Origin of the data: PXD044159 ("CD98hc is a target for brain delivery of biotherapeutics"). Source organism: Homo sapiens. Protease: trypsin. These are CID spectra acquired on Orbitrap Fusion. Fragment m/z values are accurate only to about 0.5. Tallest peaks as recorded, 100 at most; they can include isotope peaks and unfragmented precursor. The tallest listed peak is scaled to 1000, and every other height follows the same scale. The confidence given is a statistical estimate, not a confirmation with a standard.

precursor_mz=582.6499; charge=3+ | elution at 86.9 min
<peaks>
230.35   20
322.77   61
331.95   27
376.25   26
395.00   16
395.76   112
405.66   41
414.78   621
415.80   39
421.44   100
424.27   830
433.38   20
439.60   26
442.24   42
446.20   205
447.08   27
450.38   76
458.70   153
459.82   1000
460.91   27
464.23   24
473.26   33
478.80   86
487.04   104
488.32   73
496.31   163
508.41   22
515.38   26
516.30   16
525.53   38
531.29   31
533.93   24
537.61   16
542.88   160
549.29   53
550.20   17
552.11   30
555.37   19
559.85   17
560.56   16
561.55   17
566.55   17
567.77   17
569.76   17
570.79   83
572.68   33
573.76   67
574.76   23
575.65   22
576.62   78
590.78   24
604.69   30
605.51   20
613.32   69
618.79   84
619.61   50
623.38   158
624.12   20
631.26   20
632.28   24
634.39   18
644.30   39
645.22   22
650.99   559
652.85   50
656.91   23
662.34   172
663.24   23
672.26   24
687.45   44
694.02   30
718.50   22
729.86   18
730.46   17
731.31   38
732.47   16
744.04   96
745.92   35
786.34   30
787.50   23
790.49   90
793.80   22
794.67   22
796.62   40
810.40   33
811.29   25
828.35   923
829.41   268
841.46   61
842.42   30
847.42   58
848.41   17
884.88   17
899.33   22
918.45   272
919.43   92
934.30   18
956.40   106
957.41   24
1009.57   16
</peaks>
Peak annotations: {"395.76": "b5++", "414.78": "y8++", "424.27": "y4-H2O or b6++", "442.24": "y4", "459.82": "b7++", "478.80": "y10++", "531.29": "b3-H2O", "542.88": "y11++ or b9-H2O++", "549.29": "b3", "550.20": "b3 13C", "662.34": "b4", "663.24": "b4 13C", "731.31": "y7", "732.47": "y7 13C", "790.49": "b5", "828.35": "y8", "847.42": "b6", "848.41": "b6 13C", "899.33": "y9", "918.45": "b7", "919.43": "b7 13C", "956.40": "y10", "957.41": "y10 13C"}
Matches:
1. [TMT6plex]-AFTIQGAPSDSGPLR (near certain)
Elemental formula: C74[13C]4H125N20[15N]O24
Error: -1.8 ppm
Matched intensity: 55%
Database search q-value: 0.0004
Protein's organism: Homo sapiens
Observed mass: 1744.928 Da
Residues the ladder does not order: A1-T3, S9-S11, G12-R15